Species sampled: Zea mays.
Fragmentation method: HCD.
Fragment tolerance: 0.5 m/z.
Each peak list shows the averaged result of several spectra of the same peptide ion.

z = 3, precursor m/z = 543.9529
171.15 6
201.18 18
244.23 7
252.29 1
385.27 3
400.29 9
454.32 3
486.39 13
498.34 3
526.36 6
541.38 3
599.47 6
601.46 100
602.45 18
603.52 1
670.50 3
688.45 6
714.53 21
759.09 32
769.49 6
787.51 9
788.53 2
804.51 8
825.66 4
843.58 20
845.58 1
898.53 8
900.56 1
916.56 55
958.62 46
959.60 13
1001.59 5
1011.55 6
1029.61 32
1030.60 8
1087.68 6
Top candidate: LDDSIKDEIIANQR [90%]
PTMs: none
Elemental formula: C68H116N20O26
Theoretical neutral mass: 1628.8370 Da
Share of listed intensity explained: 85%
Order not fixed by the main ion series: D2-K6, I10-R14
Peak identities: a2+ = 201.18, b7-H2O++ = 385.27, y3-NH3+ = 400.29, b5-H2O+ = 526.36, y5+ = 601.46, y5+ M+1 = 602.45, y6+ = 714.53, y13++ = 759.09, b7-H2O+ = 769.49, b7+ = 787.51, b7+ M+1 = 788.53, y7-H2O+ = 825.66, y7+ = 843.58, b8-H2O+ = 898.53, b8+ = 916.56, y8+ = 958.62, y8+ M+1 = 959.60, b9-H2O+ = 1011.55, b9+ = 1029.61, b9+ M+1 = 1030.60